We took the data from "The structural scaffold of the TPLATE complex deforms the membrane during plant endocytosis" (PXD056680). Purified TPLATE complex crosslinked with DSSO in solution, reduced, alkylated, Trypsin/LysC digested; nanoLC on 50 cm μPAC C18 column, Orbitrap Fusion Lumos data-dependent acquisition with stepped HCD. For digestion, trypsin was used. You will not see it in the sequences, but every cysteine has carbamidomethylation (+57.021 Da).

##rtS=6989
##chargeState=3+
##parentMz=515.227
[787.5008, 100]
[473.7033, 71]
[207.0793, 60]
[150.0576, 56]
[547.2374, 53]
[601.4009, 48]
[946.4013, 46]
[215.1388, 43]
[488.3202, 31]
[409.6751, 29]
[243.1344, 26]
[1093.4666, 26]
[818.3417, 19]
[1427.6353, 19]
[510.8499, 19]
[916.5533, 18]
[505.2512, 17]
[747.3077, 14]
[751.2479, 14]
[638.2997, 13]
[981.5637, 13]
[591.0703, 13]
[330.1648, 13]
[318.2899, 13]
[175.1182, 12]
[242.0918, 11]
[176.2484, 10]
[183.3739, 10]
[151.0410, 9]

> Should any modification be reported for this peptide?
No, nothing to report.

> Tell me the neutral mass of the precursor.
1542.659 Da, the result of (m/z minus 1.00728) times 3.

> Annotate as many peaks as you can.
150.0576 (y1+ +M), 207.0793 (y2+ +G), 747.3077 (b6+), 818.3417 (b7+ +A), 409.6751 (b7++), 946.4013 (b8+ +Q), 473.7033 (b8++), 1093.4666 (b9+ +F), 547.2374 (b9++)

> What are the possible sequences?
EHHDDLAQFMLGM 0.99

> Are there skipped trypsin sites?
Zero missed sites.